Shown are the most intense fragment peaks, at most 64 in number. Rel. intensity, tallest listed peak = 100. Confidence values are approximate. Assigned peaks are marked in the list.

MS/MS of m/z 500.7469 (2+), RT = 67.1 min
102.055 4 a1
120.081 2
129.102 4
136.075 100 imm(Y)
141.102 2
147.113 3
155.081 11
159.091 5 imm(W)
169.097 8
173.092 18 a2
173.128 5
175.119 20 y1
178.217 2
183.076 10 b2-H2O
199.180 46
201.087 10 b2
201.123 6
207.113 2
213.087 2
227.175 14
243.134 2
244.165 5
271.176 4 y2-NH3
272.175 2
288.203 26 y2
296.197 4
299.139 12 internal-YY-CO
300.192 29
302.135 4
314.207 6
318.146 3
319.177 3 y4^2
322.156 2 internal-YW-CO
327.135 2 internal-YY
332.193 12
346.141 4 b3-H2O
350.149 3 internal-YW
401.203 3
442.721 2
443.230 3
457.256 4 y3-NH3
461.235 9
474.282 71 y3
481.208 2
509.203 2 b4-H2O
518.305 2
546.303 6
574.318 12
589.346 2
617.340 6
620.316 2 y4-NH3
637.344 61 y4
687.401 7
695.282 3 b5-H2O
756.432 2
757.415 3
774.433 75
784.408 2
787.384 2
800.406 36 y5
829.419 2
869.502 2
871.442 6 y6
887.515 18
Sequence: EAYYWLR
Probability: 0.99
Mods: none
Molecular formula: C49H65N11O12
Mass error: -2.2 ppm
Backbone bonds with an ion: 6 of 6
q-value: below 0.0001
Neutral mass: 999.479 Da
Residues whose order the peaks leave open: none
Probably co-isolated: ILSLLEGQK/2 at m/z 500.80, with y1 147.113, b2 227.175, b3 314.207, y3 332.193, y4 461.235, y5 574.318, y6 687.401, y7 774.433, y8 887.515

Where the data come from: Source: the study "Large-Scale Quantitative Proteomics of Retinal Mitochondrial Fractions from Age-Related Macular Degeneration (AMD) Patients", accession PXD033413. This sample is of Homo sapiens origin. Digestion enzyme: trypsin. Data were collected on Orbitrap Fusion Lumos.